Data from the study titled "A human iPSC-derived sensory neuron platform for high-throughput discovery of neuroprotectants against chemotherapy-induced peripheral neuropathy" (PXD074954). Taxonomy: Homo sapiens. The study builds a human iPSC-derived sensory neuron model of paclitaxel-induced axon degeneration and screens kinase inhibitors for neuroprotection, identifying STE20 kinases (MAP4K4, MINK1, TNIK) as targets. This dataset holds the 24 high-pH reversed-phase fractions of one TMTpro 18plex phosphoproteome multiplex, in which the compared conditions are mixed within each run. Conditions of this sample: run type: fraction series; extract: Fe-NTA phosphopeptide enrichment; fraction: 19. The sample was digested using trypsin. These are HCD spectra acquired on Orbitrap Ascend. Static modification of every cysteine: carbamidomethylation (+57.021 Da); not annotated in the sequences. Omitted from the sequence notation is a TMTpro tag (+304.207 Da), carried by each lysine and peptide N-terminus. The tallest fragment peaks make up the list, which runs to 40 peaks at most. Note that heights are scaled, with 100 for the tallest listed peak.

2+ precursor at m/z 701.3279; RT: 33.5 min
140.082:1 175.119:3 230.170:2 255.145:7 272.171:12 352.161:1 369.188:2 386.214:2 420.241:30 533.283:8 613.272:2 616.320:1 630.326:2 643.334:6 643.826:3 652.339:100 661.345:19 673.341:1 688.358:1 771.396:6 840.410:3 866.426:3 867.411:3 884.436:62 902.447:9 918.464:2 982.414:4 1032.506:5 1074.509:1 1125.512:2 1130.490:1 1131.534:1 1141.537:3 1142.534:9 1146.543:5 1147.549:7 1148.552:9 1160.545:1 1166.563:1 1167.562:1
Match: DPNGT[+79.9663]FNPR
Chance of being right: 0.99
Close rivals: none
Elemental formula: C51[13C]7H90N15[15N]2O21P
Monoisotopic mass: 1400.6410 Da
Share of listed intensity explained: 73%
Bonds covered: 6 of 8
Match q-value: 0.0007
Source protein: 1-phosphatidylinositol 4,5-bisphosphate phosphodiesterase delta-1 (PLCD1, P51178)
Location: 610-618
Organism: Homo sapiens
Observed mass: 1400.641 Da
Assignments: 652.339: parent-H3PO4^2+; 884.436: y8-H3PO4; 420.241: b1; 272.171: y2; 533.283: y4; 255.145: y2-NH3; 771.396: b5-H3PO4; 1032.506: b7-H3PO4; 982.414: y8; 175.119: y1; 369.188: y3-NH3; 386.214: y3; 918.464: b6-H3PO4; 688.358: b4; 616.320: y5-H3PO4; 673.341: y6-H3PO4; 1130.490: b7